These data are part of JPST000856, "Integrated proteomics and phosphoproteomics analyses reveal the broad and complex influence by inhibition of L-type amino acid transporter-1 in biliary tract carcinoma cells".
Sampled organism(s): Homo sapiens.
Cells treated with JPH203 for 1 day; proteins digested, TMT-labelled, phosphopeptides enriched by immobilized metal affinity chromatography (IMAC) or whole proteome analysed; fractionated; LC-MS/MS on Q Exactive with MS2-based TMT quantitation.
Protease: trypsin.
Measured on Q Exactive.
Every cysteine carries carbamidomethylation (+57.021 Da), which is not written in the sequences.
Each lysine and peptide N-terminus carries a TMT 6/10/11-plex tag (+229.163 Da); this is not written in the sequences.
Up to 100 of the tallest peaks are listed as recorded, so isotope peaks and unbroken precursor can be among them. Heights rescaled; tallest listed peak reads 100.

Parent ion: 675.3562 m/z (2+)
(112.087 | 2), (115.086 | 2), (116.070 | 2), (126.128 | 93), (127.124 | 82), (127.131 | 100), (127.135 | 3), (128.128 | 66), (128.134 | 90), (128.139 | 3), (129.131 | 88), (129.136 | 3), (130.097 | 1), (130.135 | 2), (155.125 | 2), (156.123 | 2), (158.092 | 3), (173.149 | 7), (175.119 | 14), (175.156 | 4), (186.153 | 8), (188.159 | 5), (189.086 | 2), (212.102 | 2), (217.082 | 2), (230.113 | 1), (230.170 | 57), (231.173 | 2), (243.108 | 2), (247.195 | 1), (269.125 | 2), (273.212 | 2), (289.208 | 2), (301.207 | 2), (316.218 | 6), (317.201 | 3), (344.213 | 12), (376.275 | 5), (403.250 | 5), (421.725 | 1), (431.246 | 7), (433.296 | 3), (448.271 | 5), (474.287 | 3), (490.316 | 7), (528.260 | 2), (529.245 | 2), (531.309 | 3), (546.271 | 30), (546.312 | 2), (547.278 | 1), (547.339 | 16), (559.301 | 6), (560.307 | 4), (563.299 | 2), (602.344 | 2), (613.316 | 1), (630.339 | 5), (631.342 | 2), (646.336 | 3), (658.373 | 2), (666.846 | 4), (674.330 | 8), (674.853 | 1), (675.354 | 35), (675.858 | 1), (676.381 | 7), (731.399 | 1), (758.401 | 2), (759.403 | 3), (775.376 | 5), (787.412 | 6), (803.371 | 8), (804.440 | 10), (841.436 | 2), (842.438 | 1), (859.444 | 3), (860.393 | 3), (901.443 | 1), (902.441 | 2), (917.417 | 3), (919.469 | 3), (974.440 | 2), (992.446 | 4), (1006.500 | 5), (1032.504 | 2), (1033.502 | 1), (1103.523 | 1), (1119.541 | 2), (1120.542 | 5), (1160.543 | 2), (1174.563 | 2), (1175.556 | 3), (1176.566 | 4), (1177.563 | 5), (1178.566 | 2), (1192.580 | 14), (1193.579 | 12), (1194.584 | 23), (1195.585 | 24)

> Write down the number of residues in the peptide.
9 residues long.

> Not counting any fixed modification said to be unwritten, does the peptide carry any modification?
No, nothing to report.

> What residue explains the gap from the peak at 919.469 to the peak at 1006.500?
With a residue mass of 87.032, serine (S) matches the gap of 87.031.

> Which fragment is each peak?
* 376.275 = y1
* 433.296 = y2
* 490.316 = y3
* 547.339 = y4
* 804.440 = y6
* 919.469 = y7
* 1006.500 = y8
* 344.213 = b1
* 431.246 = b2
* 546.271 = b3
* 803.371 = b5
* 860.393 = b6
* 917.417 = b7
* 974.440 = b8
* 658.373 = y5-H2O
* 787.412 = y6-NH3
* 902.441 = y7-NH3
* 528.260 = b3-H2O
* 529.245 = b3-NH3
* 316.218 = a1
* 403.250 = a2
* 775.376 = a5
* 666.846 = precursor-NH3²⁺
* 675.354 = precursor²⁺
* 230.170 = tag ion
* 126.128 = reporter
* 127.124 = reporter
* 127.131 = reporter
* 127.135 = reporter
* 128.128 = reporter
* 128.134 = reporter
* 128.139 = reporter
* 129.131 = reporter
* 129.136 = reporter
* 130.135 = reporter
* 231.173 = tag ion+i
* 547.278 = b3+i
* 675.858 = precursor²⁺+i

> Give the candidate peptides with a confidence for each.
NSDQEGGGK (99%)

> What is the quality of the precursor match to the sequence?
The calculated m/z equals 675.3567; accordingly, the error equals -0.7 ppm.

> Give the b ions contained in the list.
b1, b2, b3, b5, b6, b7 and b8.

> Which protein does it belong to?
Serine/arginine repetitive matrix protein 1 (SRRM1, Q8IYB3), residues 801 to 809.